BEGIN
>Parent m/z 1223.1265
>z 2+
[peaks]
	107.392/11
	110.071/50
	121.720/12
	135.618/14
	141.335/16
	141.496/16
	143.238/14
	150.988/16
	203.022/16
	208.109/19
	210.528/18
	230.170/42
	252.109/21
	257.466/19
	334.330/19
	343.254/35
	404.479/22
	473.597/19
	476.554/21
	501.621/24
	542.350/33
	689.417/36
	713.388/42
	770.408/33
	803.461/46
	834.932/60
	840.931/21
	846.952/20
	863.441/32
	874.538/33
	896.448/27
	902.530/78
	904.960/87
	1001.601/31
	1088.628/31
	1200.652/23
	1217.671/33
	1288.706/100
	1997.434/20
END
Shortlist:
1. (tmt)-IAQFNVVSEAHNEGTIVSVSD	0.99
Modifications: a TMT 6/10/11-plex tag on the N-terminus
Calculated monoisotopic mass: 2444.2386 Da
Precursor error: -0.1 ppm
Cleavages seen: 13 of 20
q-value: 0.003
Measured neutral mass: 2444.238 Da
Annotation: b10 1288.71; b15-H2O²⁺ 904.96; b6 902.53; b13²⁺ 834.93; imm. H 110.07; b5 803.46; cleaved tag 230.17; b11²⁺ 713.39; b4 689.42; b1 343.25; b9 1217.67; b3 542.35; b12²⁺ 770.41; a6 874.54; b14²⁺ 863.44; b7 1001.60; b8 1088.63; b9-NH3 1200.65; internal HN 252.11

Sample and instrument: enzyme=trypsin. Acquired on Orbitrap Fusion Lumos.